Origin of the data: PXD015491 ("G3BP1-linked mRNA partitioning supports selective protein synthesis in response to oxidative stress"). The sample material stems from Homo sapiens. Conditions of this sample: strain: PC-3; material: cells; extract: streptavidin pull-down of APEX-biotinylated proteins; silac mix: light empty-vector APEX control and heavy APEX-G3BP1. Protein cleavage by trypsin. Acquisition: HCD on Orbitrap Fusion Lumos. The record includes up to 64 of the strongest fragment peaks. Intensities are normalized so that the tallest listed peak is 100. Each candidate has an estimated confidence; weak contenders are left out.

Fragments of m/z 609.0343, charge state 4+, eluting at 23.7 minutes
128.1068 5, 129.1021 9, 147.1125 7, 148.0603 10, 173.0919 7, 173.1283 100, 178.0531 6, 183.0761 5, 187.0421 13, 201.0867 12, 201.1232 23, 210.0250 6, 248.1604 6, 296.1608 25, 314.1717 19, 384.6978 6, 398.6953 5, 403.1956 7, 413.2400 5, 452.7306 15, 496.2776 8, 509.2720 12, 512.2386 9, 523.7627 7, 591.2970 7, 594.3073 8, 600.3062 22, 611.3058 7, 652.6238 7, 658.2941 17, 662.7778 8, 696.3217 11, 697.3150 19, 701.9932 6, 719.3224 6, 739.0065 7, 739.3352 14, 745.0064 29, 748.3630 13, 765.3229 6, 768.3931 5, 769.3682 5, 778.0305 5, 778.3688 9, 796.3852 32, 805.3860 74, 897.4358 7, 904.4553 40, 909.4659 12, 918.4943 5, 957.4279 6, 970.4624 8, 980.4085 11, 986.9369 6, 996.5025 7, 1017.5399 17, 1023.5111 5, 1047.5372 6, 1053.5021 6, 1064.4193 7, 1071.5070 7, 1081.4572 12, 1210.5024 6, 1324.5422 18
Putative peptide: TVETR(+10)DGQVINETSQHHDDLE
Certainty: confident
Next best: none found
Modified residues: a heavy SILAC label on R5 | Chemical formula: C92[13C]6H155N27[15N]4O41 | Calculated mass: 2432.1079 Da | Error: +0.1 ppm | Cleavages seen: 12 of 20 | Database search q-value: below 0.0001 | Source protein: Vimentin (VIM, P08670) | Location: 446-466
Labelled peaks:
* 148.06 = y1+
* 173.13 = a2+
* 201.12 = b2+
* 496.28 = int VETR(+10)
* 512.24 = int ETR(+10)D
* 662.78 = y11++
* 701.99 = y18+++
* 719.32 = y12++
* 745.01 = y19+++
* 765.32 = y6+
* 769.37 = b7+
* 778.03 = y20+++
* 778.37 = y20+++ isotope
* 897.44 = b8+
* 980.41 = y8+
* 996.50 = b9+
* 1064.42 = y9-NH3+
* 1081.46 = y9+
* 1210.50 = y10+
* 1324.54 = y11+